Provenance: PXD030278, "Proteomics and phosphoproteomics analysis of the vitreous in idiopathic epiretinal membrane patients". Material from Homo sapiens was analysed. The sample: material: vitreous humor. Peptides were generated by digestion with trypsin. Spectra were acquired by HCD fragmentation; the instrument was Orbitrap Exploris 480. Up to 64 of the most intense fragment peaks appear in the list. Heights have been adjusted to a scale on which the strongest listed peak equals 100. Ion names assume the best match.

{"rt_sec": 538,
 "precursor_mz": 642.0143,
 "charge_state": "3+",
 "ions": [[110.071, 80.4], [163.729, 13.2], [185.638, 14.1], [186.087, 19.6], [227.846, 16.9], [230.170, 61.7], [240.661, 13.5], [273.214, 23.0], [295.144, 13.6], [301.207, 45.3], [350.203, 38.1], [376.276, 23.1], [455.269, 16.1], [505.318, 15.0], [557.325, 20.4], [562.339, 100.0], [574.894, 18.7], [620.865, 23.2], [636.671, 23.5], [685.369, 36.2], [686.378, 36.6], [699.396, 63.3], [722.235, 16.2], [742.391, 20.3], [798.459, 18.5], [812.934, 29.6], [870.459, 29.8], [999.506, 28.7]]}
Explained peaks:
y1: 376.276
y2: 505.318
y3: 562.339
y4: 699.396
y4²⁺: 350.203
y5: 798.459
b1: 301.207
b5: 685.369
b6: 742.391
b7: 870.459
a1: 273.214
int. GQ: 186.087
imm. H: 110.071
whole tag: 230.170
Assignment: (+229.16)-APGTEGQQQVHGEK(+229.16), probability 0.99
Chemical formula: C76[13C]8H136N22[15N]2O27 | Theoretical neutral mass: 1923.0216 Da | Error: -0.3 ppm | Share of listed intensity explained: 67% | Bond coverage: 9 of 13 | Observed mass: 1923.021 Da | Residues the ladder does not order: P2-E5